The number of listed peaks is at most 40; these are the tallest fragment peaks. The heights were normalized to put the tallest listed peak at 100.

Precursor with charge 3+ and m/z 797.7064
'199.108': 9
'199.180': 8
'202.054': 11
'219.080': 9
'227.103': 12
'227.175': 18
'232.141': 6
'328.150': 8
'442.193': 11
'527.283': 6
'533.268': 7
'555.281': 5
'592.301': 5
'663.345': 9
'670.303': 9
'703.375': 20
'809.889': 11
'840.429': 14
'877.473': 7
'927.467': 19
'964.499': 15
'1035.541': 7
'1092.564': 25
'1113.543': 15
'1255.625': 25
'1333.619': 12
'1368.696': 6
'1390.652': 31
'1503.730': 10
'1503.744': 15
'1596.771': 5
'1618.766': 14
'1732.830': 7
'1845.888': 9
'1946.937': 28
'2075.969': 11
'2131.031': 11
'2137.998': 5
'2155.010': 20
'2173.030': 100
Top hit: AM(+15.99)PETNIDLGGYWSHGLATEGR 0.99
Modifications: oxidation on M2
Error: +0.5 ppm
Intensity explained: 68%
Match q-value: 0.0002
Source protein: Opsin-1 (SMACR_06025, A0A8S8ZHG8)
Taxon: Sordaria macrospora
Residues whose order the peaks leave open: A1-M2, N6-I7, G11-Y12, G16-L17, A18-E20, G21-R22
Explained peaks:
- 199.108: PE-CO internal
- 219.080: b2+
- 227.103: PE internal
- 232.141: y2+
- 328.150: PET internal
- 442.193: PETN internal
- 533.268: y5+
- 555.281: PETNI internal
- 670.303: PETNID internal
- 703.375: y7+
- 809.889: y15++
- 840.429: y8+
- 927.467: y9+
- 1113.543: y10+
- 1333.619: y12+
- 1390.652: y13+
- 1503.730: y14+
- 1618.766: y15+
- 1845.888: y17+
- 1946.937: y18+
- 2075.969: y19+
- 2155.010: y20-H2O+
- 2173.030: y20+

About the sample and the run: The sample material stems from Sordaria macrospora. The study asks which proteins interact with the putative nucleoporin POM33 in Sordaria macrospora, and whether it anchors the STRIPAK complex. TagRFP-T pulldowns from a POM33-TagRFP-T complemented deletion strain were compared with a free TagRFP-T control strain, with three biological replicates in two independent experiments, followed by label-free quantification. Conditions of this sample: material: mycelium; medium: biomalt maize medium (BMM), liquid; time: 3 days growth; extract: anti-TagRFP-T pulldown, in-gel tryptic digest. Digestion enzyme: trypsin. These spectra were measured on Q Exactive HF. These are deconvoluted peaks, so an ion of higher charge, the precursor included, can appear at its 1+ m/z.